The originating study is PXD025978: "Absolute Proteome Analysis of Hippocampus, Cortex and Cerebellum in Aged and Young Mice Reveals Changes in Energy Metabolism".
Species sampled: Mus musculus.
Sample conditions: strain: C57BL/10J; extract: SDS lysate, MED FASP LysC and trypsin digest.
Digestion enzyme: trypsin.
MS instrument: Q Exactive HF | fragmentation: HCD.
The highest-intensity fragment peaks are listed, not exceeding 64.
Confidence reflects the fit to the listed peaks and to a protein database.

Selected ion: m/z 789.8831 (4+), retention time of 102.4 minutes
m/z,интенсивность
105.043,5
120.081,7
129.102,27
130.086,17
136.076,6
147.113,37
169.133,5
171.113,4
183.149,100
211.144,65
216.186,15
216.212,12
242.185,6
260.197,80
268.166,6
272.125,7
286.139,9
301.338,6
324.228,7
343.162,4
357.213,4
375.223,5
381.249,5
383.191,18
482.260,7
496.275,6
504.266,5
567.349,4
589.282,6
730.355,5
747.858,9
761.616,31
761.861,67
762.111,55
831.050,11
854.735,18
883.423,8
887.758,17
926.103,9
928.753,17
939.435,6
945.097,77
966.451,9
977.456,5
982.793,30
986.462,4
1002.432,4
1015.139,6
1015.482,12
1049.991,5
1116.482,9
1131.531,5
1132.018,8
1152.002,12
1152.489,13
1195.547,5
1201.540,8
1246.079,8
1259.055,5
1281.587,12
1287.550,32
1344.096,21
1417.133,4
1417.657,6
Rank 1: LPIGDVATQYFADRDMFCAGRVPEEDLK
Estimated confidence: secure
Close rivals: none
Formula: C139H214N36O44S2; Explained intensity: 81%; Bond coverage: 17 of 27; Protein's organism: Mus musculus; Observed mass: 3155.503 Da; Residues the ladder does not order: F11-D13, R14-D15, M16-V22, P23-E24
Fragment ions: 120.081 is immonium F; 129.102 is y1-H2O; 130.086 is y1-NH3; 136.076 is immonium Y; 147.113 is y1; 171.113 is internal IG; 183.149 is a2; 211.144 is b2; 242.185 is y2-H2O; 260.197 is y2; 268.166 is internal PIG; 272.125 is internal GDV; 286.139 is internal IGD; 324.228 is b3; 343.162 is internal GDVA; 357.213 is y3-H2O; 375.223 is y3; 381.249 is b4; 383.191 is internal PIGD; 482.260 is internal PIGDV; 496.275 is b5; 504.266 is y4; 589.282 is y15+++; 730.355 is y6; 747.858 is y13++; 761.616 is y27++++; 761.861 is y27++++ iso1; 762.111 is y27++++ iso2; 831.050 is y21+++; 854.735 is y22+++; 883.423 is y15++; 887.758 is y23+++; 926.103 is y24+++; 945.097 is y25+++; 966.451 is b26+++; 982.793 is y26+++; 1015.139 is y27+++; 1015.482 is y27+++ iso1; 1049.991 is y18++; 1131.531 is y19++; 1195.547 is y20++; 1246.079 is y21++; 1281.587 is y22++; 1417.133 is y25++